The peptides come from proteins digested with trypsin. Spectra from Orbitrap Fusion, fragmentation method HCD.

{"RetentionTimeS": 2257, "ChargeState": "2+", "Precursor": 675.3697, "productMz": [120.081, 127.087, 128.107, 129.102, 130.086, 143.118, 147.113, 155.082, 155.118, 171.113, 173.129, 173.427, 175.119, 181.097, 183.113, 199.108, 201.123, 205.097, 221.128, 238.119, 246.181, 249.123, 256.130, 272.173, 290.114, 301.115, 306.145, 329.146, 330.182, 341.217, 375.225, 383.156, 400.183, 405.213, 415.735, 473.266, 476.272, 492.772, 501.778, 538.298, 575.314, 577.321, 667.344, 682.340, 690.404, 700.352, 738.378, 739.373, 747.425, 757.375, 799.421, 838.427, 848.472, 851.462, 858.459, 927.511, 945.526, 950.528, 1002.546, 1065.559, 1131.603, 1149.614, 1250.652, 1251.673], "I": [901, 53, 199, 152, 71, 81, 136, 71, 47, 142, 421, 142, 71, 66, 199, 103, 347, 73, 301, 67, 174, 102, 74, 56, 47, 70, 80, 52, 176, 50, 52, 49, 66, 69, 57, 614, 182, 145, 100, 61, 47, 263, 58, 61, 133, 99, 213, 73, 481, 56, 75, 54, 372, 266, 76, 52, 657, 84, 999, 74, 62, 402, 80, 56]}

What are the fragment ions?
147.113 y1 +K | 246.181 y2 +V | 375.225 y3 +E | 476.272 y4 +T | 577.321 y5 +T | 690.404 y6 +L | 747.425 y7 +G | 848.472 y8 +T | 945.526 y9 +P | 473.266 y9++ | 1002.546 y10 +G | 501.778 y10++ | 1149.614 y11 +F | 575.314 y11++ | 1250.652 y12 +T | 201.123 b2 +VT | 405.213 b4 +FG | 129.102 y1-H2O | 130.086 y1-NH3 | 415.735 y8-H2O++ | 927.511 y9-H2O | 492.772 y10-H2O++ | 1131.603 y11-H2O | 183.113 b2-H2O | 330.182 b3-H2O | 173.129 a2 | 127.087 int GP-CO | 143.118 int GL-CO | 155.082 int GP | 171.113 int GL | 181.097 int PT-H2O | 199.108 int PT | 205.097 int FG | 221.128 int TF-CO | 238.119 int GPT-H2O | 249.123 int TF | 256.130 int GPT | 306.145 int TFG | 120.081 F immonium

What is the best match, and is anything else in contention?
VTFGPTGLTTEVK
Match confidence: almost certain